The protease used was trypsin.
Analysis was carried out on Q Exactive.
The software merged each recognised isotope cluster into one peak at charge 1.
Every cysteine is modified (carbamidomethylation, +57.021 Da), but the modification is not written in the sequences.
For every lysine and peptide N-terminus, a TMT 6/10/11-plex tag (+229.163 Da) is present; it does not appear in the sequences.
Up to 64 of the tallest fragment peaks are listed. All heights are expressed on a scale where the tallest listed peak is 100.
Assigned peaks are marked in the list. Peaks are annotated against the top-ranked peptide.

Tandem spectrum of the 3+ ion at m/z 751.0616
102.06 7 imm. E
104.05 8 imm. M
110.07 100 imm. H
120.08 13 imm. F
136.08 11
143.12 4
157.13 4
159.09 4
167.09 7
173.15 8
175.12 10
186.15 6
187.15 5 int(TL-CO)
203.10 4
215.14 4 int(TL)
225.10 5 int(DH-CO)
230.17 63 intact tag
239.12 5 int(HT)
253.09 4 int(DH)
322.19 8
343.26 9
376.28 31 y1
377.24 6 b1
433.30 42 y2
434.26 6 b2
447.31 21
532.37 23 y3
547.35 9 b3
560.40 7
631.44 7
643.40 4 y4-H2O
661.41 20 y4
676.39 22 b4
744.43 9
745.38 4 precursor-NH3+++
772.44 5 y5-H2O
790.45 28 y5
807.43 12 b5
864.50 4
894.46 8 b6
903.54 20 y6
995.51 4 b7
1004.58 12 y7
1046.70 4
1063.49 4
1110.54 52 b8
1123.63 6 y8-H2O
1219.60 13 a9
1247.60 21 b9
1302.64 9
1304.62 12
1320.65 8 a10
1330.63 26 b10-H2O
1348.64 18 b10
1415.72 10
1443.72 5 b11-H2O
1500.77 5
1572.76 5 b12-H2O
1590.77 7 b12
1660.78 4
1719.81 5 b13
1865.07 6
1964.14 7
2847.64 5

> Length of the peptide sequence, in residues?
16 residues in total.

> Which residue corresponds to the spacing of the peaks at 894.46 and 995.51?
That is a gap of 101.05, so it matches threonine (T) (residue mass 101.05).

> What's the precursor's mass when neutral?
Subtract 1.00728 from the m/z and multiply the result by 3: 2250.163 Da.

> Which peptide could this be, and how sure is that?
FGIEMSTDHTLEEVGK
Certainty: high

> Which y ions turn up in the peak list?
y1, y2, y3, y4, y5, y6 and y7.